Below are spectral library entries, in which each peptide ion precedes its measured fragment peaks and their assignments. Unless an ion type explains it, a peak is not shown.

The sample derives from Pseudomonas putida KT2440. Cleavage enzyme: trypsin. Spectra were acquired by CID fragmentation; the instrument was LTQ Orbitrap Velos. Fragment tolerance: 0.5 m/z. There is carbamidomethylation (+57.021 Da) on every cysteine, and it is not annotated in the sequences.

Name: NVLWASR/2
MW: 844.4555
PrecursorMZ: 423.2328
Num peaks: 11
186.18 264 a2
197.23 20 b2-NH3
214.19 279 b2
262.28 26 y2
327.44 222 b3
333.35 115 y3
513.32 62 b4
519.30 439 y4
520.29 72 y4 13C
632.44 999 y5
633.37 243 y5 13C
How sure: confident, 98%